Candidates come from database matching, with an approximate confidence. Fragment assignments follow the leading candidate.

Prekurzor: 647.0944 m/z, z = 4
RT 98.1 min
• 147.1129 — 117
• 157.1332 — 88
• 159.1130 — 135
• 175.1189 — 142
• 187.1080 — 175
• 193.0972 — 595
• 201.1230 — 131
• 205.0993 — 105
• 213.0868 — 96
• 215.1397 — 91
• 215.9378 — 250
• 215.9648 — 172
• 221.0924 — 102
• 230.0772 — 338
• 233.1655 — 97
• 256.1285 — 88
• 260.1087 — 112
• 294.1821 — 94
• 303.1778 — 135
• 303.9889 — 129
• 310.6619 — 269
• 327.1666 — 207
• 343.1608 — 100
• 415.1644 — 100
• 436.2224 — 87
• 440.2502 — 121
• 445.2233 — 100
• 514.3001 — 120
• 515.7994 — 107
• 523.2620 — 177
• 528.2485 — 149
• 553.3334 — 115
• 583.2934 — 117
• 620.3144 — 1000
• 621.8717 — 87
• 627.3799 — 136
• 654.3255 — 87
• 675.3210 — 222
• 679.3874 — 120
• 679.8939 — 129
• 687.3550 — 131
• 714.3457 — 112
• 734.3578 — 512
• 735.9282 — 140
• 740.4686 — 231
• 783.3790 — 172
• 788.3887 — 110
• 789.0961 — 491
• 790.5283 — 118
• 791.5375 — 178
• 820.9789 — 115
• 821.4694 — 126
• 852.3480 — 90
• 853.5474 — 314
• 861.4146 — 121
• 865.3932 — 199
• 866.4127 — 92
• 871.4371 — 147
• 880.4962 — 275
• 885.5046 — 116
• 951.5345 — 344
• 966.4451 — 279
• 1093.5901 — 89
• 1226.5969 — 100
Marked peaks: {"y1+ +R": 175.1189, "y2+ +Q": 303.1778, "y8++": 515.7994, "y10++ +IV": 621.8717, "y11++ +D": 679.3874, "y12++ +L": 735.9282, "y14++ +GI": 820.9789, "y15++ +E": 885.5046, "y20+++": 789.0961, "b2+ +GY": 221.0924, "a2+": 193.0972, "y11++ iso1": 679.8939}
Candidates, best first:
1. GYSEEHLEGILDIVHLNHILQR (0.90)
Elemental formula: C115H181N33O35
Bond coverage: 9 of 21
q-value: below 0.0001
Taxon: Bos taurus
Observed mass: 2584.348 Da
Stretches of unproven order: G1-Y2, S3-L7, G9-I10, I13-V14, H15-L20
Probably mixed in: VSPDMAIFITMNPGYAGR/3 at m/z 647.32, with b2+ 187.1080, y5+ 523.2620, y6+ 620.3144, b7+ 714.3457, y7+ 734.3578, b8+ 861.4146, y8+ 865.3932, y9+ 966.4451, y11+ 1226.5969

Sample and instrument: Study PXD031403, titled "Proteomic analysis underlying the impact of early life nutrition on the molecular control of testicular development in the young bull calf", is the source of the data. Material from Bos taurus was analysed. The sample: material: testes parenchyma. Protease: trypsin. Instrument and fragmentation method: Q Exactive, HCD.